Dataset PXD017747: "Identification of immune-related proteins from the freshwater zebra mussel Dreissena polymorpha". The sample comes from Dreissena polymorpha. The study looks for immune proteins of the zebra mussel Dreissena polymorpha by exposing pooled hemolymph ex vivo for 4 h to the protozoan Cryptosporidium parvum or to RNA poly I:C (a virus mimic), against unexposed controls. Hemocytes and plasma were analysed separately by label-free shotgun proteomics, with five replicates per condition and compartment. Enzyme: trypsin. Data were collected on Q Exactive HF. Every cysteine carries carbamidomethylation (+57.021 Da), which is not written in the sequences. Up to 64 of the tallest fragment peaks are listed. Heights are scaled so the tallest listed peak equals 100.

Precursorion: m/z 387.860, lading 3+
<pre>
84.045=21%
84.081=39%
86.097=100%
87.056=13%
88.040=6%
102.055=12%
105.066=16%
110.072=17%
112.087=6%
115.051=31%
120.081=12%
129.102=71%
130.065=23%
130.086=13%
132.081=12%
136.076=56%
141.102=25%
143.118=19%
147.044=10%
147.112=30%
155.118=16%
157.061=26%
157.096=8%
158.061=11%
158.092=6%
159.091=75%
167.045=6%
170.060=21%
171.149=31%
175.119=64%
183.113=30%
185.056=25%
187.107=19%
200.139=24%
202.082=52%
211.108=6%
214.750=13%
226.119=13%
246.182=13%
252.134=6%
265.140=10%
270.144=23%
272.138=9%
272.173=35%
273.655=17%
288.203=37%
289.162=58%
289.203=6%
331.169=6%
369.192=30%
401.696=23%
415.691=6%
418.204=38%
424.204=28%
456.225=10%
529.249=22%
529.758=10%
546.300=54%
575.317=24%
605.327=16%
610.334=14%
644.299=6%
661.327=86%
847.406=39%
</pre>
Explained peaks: imm(L/I) 86.097; y5+ 661.327; imm(W) 159.091; y1+ 175.119; y2+ 289.162; y4+ 546.300; b2+ 202.082; imm(K-NH3) 84.081; y6+ 847.406; y3+ 418.204; y6++ 424.204; b2-NH3+ 185.056; imm(E-H2O) 84.045; y4++ 273.655; imm(N) 87.056; imm(E) 102.055; y4-NH3++ 265.140; y2-NH3+ 272.138; y1-NH3+ 158.092; imm(R-NH3) 112.087; y5-NH3+ 644.299; imm(D) 88.040; y5++ 331.169; y6-NH3++ 415.691
Best candidate: SNIWDKENR (confident, 99%)
Chemical formula: C49H76N16O17 | Monoisotopic mass: 1160.5574 Da | Bonds covered: 7 of 8 | Source protein: C1q domain-containing protein (DPMN_192722, A0A9D4BH43) | Protein positions: 188-196 | Observed mass: 1160.558 Da | Stretches of unproven order: S1-N2